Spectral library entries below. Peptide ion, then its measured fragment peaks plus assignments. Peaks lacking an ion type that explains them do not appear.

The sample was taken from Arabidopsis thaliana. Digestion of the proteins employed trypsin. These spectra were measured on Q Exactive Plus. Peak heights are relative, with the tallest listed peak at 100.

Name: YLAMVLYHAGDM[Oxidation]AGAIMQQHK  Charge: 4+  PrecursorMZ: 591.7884
175.090[24] internal AM-CO,185.129[7] internal LA,203.085[28] internal AM,203.121[8] internal MV-CO,231.116[5] internal MV,
249.160[100] a2,266.161[5] y2-H2O,277.154[34] b2,284.171[12] y2,301.129[6] internal YH,
302.154[15] internal AMV,348.191[8] b3,414.213[6] internal LYH,415.240[5] internal LAMV,523.262[6] y4-NH3,
540.289[7] y4,671.328[20] y5,687.320[13] y13 2+,723.847[7] y14-CH4SO 2+,755.850[11] y14 2+,
756.357[14] y14 2+ isotope,784.413[12] y6,805.376[5] y15-CH4SO 2+,837.380[8] y15 2+,855.449[6] y7,
893.921[10] y16 2+,912.467[11] y8,943.455[6] y17 2+,1302.589[5] y12,1373.621[6] y13
Estimated confidence: 98%

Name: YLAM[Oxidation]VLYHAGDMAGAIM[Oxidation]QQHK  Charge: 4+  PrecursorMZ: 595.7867
185.129[6] internal LA,219.080[25] internal AM[Oxidation],249.160[100] a2,277.155[25] b2,284.171[11] y2,
318.148[13] internal AM[Oxidation]V,400.706[7] y6 2+,464.737[8] y8 2+,523.264[5] y4-NH3,540.289[11] y4,
623.327[11] y5-CH4SO,625.797[7] b11 2+,687.323[31] y5,755.844[12] y14 2+,800.400[10] y6,
837.379[9] y15 2+,864.472[14] y8-CH4SO,893.922[8] y16 2+,928.466[18] y8,943.460[11] y17 2+,
999.509[8] y9
Estimated confidence: 99%